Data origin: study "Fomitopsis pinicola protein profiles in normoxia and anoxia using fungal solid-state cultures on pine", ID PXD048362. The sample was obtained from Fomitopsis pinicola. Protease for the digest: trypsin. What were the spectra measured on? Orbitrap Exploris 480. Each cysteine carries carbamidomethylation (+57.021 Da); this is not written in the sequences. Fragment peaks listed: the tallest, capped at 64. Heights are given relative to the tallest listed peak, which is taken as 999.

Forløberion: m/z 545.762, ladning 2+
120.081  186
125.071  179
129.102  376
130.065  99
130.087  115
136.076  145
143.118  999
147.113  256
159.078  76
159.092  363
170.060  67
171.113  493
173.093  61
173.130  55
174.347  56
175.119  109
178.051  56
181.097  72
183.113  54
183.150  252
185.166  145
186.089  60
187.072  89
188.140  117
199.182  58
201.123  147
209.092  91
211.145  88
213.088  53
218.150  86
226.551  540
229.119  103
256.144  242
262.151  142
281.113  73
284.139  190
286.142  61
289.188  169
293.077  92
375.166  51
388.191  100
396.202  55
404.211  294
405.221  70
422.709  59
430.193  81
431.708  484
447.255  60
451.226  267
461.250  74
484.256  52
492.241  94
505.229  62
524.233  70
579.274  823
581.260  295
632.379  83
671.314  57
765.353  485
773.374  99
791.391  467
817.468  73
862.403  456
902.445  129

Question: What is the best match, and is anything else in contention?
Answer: IDPWSTESR (firm)

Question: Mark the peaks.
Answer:
- y1, 175.119
- y2, 262.151
- y4, 492.241
- y5, 579.274
- y6, 765.353
- y7, 862.403
- y7²⁺, 431.708
- b2, 229.119
- a2, 201.123
- internal-WST, 375.166
- immonium W, 159.092

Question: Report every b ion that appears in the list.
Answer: b2.

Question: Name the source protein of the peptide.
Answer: TLC domain-containing protein (FOMPIDRAFT_1058579, S8FRB3, Fomitopsis schrenkii), residues 59 to 67.